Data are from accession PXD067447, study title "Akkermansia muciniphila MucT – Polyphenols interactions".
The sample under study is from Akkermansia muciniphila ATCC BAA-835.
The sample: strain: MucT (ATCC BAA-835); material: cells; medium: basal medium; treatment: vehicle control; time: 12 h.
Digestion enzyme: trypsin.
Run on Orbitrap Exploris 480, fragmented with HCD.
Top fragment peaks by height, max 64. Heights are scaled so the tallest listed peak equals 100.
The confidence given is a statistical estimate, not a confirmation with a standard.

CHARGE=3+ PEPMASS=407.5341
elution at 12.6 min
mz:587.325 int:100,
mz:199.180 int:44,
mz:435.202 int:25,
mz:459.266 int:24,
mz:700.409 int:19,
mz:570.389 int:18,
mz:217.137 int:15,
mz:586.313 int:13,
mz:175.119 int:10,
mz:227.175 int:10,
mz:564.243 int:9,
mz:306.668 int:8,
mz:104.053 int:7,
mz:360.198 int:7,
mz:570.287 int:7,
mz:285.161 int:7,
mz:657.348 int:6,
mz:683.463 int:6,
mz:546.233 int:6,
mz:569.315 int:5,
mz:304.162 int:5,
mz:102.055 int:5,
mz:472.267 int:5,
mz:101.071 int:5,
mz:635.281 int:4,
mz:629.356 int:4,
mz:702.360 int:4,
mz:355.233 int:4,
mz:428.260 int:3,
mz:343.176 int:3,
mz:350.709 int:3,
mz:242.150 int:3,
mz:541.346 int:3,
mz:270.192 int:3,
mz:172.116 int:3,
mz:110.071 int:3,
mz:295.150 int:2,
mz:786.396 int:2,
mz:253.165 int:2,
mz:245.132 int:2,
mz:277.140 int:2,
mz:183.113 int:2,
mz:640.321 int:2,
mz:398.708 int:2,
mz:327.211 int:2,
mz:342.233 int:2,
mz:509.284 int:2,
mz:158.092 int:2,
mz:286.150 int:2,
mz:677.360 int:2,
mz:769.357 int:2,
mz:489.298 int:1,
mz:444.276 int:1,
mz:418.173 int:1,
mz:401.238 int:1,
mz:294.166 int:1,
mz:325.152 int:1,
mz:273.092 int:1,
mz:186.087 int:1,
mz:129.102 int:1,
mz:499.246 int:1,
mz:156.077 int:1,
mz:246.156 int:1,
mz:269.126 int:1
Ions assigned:
102.06,E immonium
104.05,M immonium
158.09,y(1)-NH3
175.12,y(1)
253.17,b(2)-NH3
270.19,b(2)
286.15,y(2)-H2O
304.16,y(2)
418.17,y(3)-NH3
435.20,y(3)
444.28,a(4)
472.27,b(4)
546.23,y(4)-H2O
564.24,y(4)
586.31,b(5)
629.36,a(6)
635.28,y(5)
640.32,b(6)-NH3
657.35,b(6)
786.40,b(7)
Call: IRMANAEMER
Confidence in the match: 0.99
Calculated monoisotopic mass: 1219.5802 Da; Error: +0.3 ppm; Share of listed intensity explained: 25%; Cleavages seen: 7 of 9; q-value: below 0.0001; Protein match: Adenylosuccinate synthetase (purA, B2UPQ6); Location: 165-174; Neutral mass: 1219.580 Da; Order not fixed by the main ion series: I1-R2, M3-A4
Probable co-eluting peptide: IIQVNAR/2 at m/z 407.25, with b(2) 227.18, y(2) 246.16, b(3) 355.23, y(3) 360.20, y(4) 459.27, y(5) 587.33, y(6) 700.41